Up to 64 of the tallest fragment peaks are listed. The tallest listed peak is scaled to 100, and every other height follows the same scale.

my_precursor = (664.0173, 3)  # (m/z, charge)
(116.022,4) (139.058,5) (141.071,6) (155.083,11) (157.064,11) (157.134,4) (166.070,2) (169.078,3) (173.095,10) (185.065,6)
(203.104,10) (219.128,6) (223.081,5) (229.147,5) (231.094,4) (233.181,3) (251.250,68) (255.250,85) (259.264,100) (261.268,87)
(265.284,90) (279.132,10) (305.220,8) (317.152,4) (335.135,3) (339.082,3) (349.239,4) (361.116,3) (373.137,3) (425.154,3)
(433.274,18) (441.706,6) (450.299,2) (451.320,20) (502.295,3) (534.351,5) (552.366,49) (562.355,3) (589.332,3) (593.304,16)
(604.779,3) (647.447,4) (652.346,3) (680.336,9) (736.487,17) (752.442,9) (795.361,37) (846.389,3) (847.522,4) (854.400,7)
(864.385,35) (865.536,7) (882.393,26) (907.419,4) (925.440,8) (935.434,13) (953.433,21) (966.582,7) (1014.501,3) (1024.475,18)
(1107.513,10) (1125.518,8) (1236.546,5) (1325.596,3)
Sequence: (tmtpro)-QC(cam)SDSAATEALTK(tmtpro) [high, 99%]
Cleavages seen: 12 of 12
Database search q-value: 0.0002
Observed mass: 1989.030 Da
What each peak is: 552.366 y2, 795.361 b4, 864.385 b5-18, 882.393 b5, 953.433 b6, 451.320 y1, 1024.475 b7, 433.274 b1, 736.487 y4, 593.304 b2, 935.434 b6-18, 1107.513 b8-18, 680.336 b3, 925.440 a6, 1125.518 b8, 966.582 y6, 854.400 a5, 865.536 y5, 1236.546 b9-18, 534.351 y2-18, 647.447 y3-18, 847.522 y5-18, 1325.596 b10, 652.346 a3

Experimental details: Biological source: Cricetulus griseus. The protease used was trypsin. The data come from timsTOF Pro.